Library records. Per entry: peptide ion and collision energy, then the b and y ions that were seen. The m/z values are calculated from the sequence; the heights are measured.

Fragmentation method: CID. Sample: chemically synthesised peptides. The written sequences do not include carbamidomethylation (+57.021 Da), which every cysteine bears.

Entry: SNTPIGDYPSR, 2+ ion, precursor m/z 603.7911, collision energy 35
175.119/1.28 y(1)+
202.082/10.44 b(2)+
262.151/1.22 y(2)+
303.130/20.86 b(3)+
319.151/0.02 y(5)++
347.661/0.34 y(6)++
359.204/18.84 y(3)+
400.183/1.35 b(4)+
404.203/0.41 y(7)++
452.730/45.75 y(8)++
503.254/46.92 y(9)++
513.267/7.12 b(5)+
522.267/23.34 y(4)+
560.275/2.73 y(10)++
570.288/2.18 b(6)+
637.294/6.76 y(5)+
685.315/7.62 b(7)+
694.315/29.27 y(6)+
807.400/7.12 y(7)+
848.378/13.76 b(8)+
904.452/100.00 y(8)+
945.431/1.07 b(9)+
1005.500/11.37 y(9)+
1032.463/1.29 b(10)+

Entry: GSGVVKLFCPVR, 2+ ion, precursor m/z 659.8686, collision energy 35
202.082/0.62 b(3)+
274.187/2.79 y(2)+
301.151/15.08 b(4)+
321.203/0.31 b(7)++
371.240/18.02 y(3)+
394.737/0.12 b(8)++
396.215/2.11 y(6)++
400.219/26.81 b(5)+
460.263/16.50 y(7)++
509.797/27.78 y(8)++
523.279/0.77 b(10)++
528.314/13.43 b(6)+
531.271/30.37 y(4)+
559.331/4.44 y(9)++
587.842/18.30 y(10)++
631.358/4.72 y(11)++
641.398/52.05 b(7)+
678.339/78.47 y(5)+
788.466/17.05 b(8)+
791.423/100.00 y(6)+
919.518/68.31 y(7)+
948.497/8.95 b(9)+
1018.587/35.94 y(8)+
1045.550/0.45 b(10)+
1117.655/0.65 y(9)+
1144.618/6.15 b(11)+
1174.677/0.21 y(10)+

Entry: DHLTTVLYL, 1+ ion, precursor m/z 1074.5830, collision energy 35
366.177/4.85 b(3)+
408.249/0.15 y(3)+
467.225/3.07 b(4)+
507.318/0.03 y(4)+
568.273/3.64 b(5)+
608.365/0.13 y(5)+
667.341/30.79 b(6)+
709.413/0.81 y(6)+
780.425/65.23 b(7)+
822.497/1.07 y(7)+
943.488/100.00 b(8)+
959.556/2.02 y(8)+

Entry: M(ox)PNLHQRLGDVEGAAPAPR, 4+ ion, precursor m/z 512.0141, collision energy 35
172.108/0.31 y(3)++
175.119/1.48 y(1)+
220.634/19.56 y(4)++
245.095/0.70 b(2)+
256.153/5.77 y(5)++
272.172/4.94 y(2)+
291.672/0.39 y(6)++
298.485/0.60 b(7)+++
305.144/0.49 b(5)++
320.182/1.78 y(7)++
336.180/0.43 b(8)+++
343.209/2.65 y(3)+
355.187/1.06 b(9)+++
359.138/0.90 b(3)+
369.174/0.70 b(6)++
393.529/1.00 b(10)+++
426.552/2.17 b(11)+++
434.238/2.01 y(9)++
436.905/1.71 y(13)+++
440.262/95.31 y(4)+
447.224/2.47 b(7)++
469.566/8.85 b(12)+++
472.222/2.46 b(4)+
479.592/3.92 y(14)+++
488.574/17.85 b(13)+++
491.751/5.13 y(10)++
503.766/14.81 b(8)++
512.253/0.19 b(14)+++
520.262/0.32 y(11)++
525.278/1.10 y(15)+++
532.277/1.07 b(9)++
535.932/100.00 b(15)+++
568.283/1.54 b(16)+++
582.336/3.09 y(6)+
589.790/1.21 b(10)++
591.962/2.24 b(17)+++
600.987/3.41 y(17)+++
609.281/4.68 b(5)+
624.312/0.91 b(18)+++
633.338/3.88 y(18)+++
639.325/5.13 b(11)++
639.357/5.13 y(7)+
654.855/2.26 y(13)++
703.846/10.68 b(12)++
718.884/2.05 y(14)++
732.357/40.82 b(13)++
737.340/0.29 b(6)+
767.875/91.26 b(14)++
768.400/91.26 y(8)+
787.413/0.35 y(15)++
803.394/34.45 b(15)++
867.468/0.53 y(9)+
887.439/0.23 b(17)++
982.495/0.07 y(10)+
1063.547/0.04 b(9)+
1178.573/0.05 b(10)+

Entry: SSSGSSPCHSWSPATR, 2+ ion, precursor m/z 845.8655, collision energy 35
262.103/1.02 b(3)+
347.204/3.52 y(3)+
406.157/2.28 b(5)+
444.169/38.43 b(9)++
444.257/38.43 y(4)+
471.233/8.50 y(8)++
487.685/13.29 b(10)++
493.189/2.01 b(6)+
531.289/34.33 y(5)+
551.248/2.85 y(9)++
580.725/8.36 b(11)++
590.242/5.23 b(7)+
599.775/20.65 y(10)++
624.241/16.85 b(12)++
643.291/37.84 y(11)++
672.767/1.62 b(13)++
686.807/11.79 y(12)++
708.286/9.36 b(14)++
715.318/16.66 y(13)++
717.368/27.66 y(6)+
758.810/11.39 b(15)++
758.833/11.39 y(14)++
802.350/100.00 y(15)++
804.400/50.05 y(7)+
887.331/16.85 b(9)+
941.459/11.58 y(8)+
974.363/9.58 b(10)+
1101.489/9.06 y(9)+
1160.443/14.78 b(11)+
1198.542/41.63 y(10)+
1247.475/7.48 b(12)+
1285.574/2.62 y(11)+
1344.527/1.71 b(13)+
1429.628/3.47 y(13)+
1516.612/5.57 b(15)+
1516.660/5.57 y(14)+

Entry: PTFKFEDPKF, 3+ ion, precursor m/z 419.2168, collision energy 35
166.086/6.38 y(1)+
196.121/0.15 y(3)++
199.108/3.89 b(2)+
253.634/0.21 y(4)++
294.181/1.33 y(2)+
311.173/1.14 b(5)++
318.155/0.13 y(5)++
346.176/1.18 b(3)+
375.695/1.41 b(6)++
391.234/65.82 y(3)+
433.208/100.00 b(7)++
455.737/0.86 y(7)++
474.271/1.65 b(4)+
481.735/0.56 b(8)++
506.261/1.59 y(4)+
529.271/9.65 y(8)++
545.782/10.58 b(9)++
579.795/10.39 y(9)++
621.340/0.55 b(5)+
635.304/1.02 y(5)+
750.382/1.23 b(6)+
782.372/0.77 y(6)+
865.409/3.59 b(7)+
910.467/0.12 y(7)+
962.462/0.45 b(8)+

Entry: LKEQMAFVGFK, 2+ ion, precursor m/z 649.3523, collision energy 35
242.186/12.51 b(2)+
294.181/2.03 y(2)+
351.186/15.25 b(6)++
351.203/15.25 y(3)+
371.229/15.33 b(3)+
400.212/1.01 y(7)++
450.271/8.39 y(4)+
464.241/2.53 y(8)++
474.255/1.30 b(8)++
499.287/2.03 b(4)+
502.765/0.79 b(9)++
597.340/18.35 y(5)+
630.328/10.98 b(5)+
668.377/18.95 y(6)+
701.365/4.17 b(6)+
799.417/24.65 y(7)+
848.433/6.10 b(7)+
927.476/29.74 y(8)+
947.502/11.71 b(8)+
1004.523/4.42 b(9)+
1056.518/100.00 y(9)+
1151.592/5.88 b(10)+

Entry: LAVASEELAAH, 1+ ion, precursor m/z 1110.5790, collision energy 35
355.234/2.71 b(4)+
411.235/10.85 y(4)+
442.266/0.59 b(5)+
540.278/11.15 y(5)+
571.309/3.19 b(6)+
669.320/6.61 y(6)+
700.351/29.98 b(7)+
756.352/12.01 y(7)+
813.435/44.17 b(8)+
827.389/16.00 y(8)+
884.472/100.00 b(9)+
926.458/7.70 y(9)+
955.509/99.02 b(10)+
997.495/3.01 y(10)+

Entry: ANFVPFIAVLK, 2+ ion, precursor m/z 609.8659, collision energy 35
186.087/3.98 b(2)+
260.197/0.73 y(2)+
272.197/0.05 y(5)++
333.156/27.49 b(3)+
359.265/0.98 y(3)+
394.257/1.18 y(7)++
430.302/2.21 y(4)+
432.224/36.55 b(4)+
443.792/0.12 y(8)++
517.326/1.24 y(9)++
529.277/0.61 b(5)+
543.386/0.30 y(5)+
574.347/1.17 y(10)++
676.345/0.22 b(6)+
690.455/0.78 y(6)+
787.508/100.00 y(7)+
789.429/3.93 b(7)+
860.466/0.62 b(8)+
886.576/17.32 y(8)+
959.535/0.93 b(9)+
1033.644/13.64 y(9)+
1072.619/0.69 b(10)+

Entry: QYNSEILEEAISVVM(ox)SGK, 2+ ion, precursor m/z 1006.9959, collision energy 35
291.166/2.01 y(3)+
292.129/0.73 b(2)+
406.172/2.19 b(3)+
438.202/13.54 y(4)+
454.250/3.32 y(9)++
493.204/9.86 b(4)+
518.771/2.37 y(10)++
537.270/29.54 y(5)+
583.292/9.40 y(11)++
622.247/6.87 b(5)+
636.339/23.72 y(6)+
696.376/4.64 y(13)++
723.371/100.00 y(7)+
735.331/28.52 b(6)+
804.413/4.79 y(15)++
836.455/63.92 y(8)+
848.415/20.30 b(7)+
861.435/16.88 y(16)++
907.492/63.04 y(9)+
977.457/23.03 b(8)+
1036.534/44.12 y(10)+
1106.500/12.50 b(9)+
1165.577/56.15 y(11)+
1177.537/20.69 b(10)+
1278.661/71.19 y(12)+
1290.621/35.21 b(11)+
1377.653/3.48 b(12)+
1391.745/26.49 y(13)+
1476.722/4.40 b(13)+
1520.788/4.52 y(14)+
1575.790/11.26 b(14)+
1607.820/8.73 y(15)+
1721.863/3.68 y(16)+
1722.825/7.01 b(15)+
1809.858/1.91 b(16)+
1866.879/10.95 b(17)+
1884.926/0.42 y(17)+

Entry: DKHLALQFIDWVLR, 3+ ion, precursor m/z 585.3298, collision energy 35
175.119/2.28 y(1)+
191.098/0.12 b(3)++
194.139/0.15 y(3)++
244.129/3.89 b(2)+
283.158/1.19 b(5)++
287.179/2.47 y(4)++
288.203/9.28 y(2)+
339.700/6.38 b(6)++
344.692/3.43 y(5)++
381.188/4.18 b(3)+
387.271/18.37 y(3)+
401.235/6.84 y(6)++
403.730/20.50 b(7)++
474.769/9.62 y(7)++
477.264/48.39 b(8)++
494.272/12.13 b(4)+
533.806/72.36 b(9)++
538.798/14.78 y(8)++
565.309/20.46 b(5)+
573.351/52.93 y(4)+
595.340/1.00 y(9)++
678.393/17.61 b(6)+
684.359/13.07 b(11)++
687.401/2.61 y(11)++
688.378/100.00 y(5)+
733.893/12.25 b(12)++
755.930/20.52 y(12)++
790.435/9.74 b(13)++
801.462/36.08 y(6)+
806.452/12.50 b(7)+
948.530/39.97 y(7)+
953.520/11.18 b(8)+
1066.604/1.89 b(9)+
1076.589/2.08 y(8)+
1181.631/1.12 b(10)+
1189.673/0.16 y(9)+
1260.710/0.23 y(10)+
1367.711/0.25 b(11)+

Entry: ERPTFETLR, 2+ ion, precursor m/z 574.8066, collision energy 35
175.119/4.19 y(1)+
242.629/0.10 b(4)++
259.650/0.06 y(4)++
286.151/12.73 b(2)+
288.203/1.19 y(2)+
316.164/0.02 b(5)++
333.184/0.03 y(5)++
380.685/0.05 b(6)++
383.204/0.21 b(3)+
383.708/0.21 y(6)++
389.251/13.88 y(3)+
431.209/1.12 b(7)++
432.235/7.36 y(7)++
484.251/0.60 b(4)+
487.751/0.19 b(8)++
510.285/100.00 y(8)++
518.293/3.70 y(4)+
631.320/2.67 b(5)+
665.362/5.91 y(5)+
760.362/12.46 b(6)+
766.409/3.89 y(6)+
861.410/4.68 b(7)+
863.462/55.62 y(7)+
974.494/7.92 b(8)+

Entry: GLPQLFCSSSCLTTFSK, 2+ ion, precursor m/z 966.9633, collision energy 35
381.213/1.99 y(3)+
396.224/0.52 b(4)+
472.231/0.10 y(8)++
482.261/3.09 y(4)+
509.308/2.99 b(5)+
583.309/3.84 y(5)+
639.279/1.41 y(11)++
656.377/4.69 b(6)+
696.393/2.11 y(6)+
769.355/0.30 y(13)++
816.407/3.89 b(7)+
833.384/0.21 y(14)++
856.423/3.43 y(7)+
881.911/100.00 y(15)++
903.439/2.52 b(8)+
938.453/0.85 y(16)++
943.455/4.69 y(8)+
990.471/1.26 b(9)+
1030.487/4.33 y(9)+
1077.503/0.86 b(10)+
1117.519/8.29 y(10)+
1237.534/0.90 b(11)+
1277.550/13.77 y(11)+
1350.618/2.44 b(12)+
1424.618/12.35 y(12)+
1451.666/2.93 b(13)+
1537.703/3.81 y(13)+
1552.713/1.63 b(14)+
1665.761/0.54 y(14)+
1699.782/1.63 b(15)+
1762.814/0.21 y(15)+
1786.814/0.58 b(16)+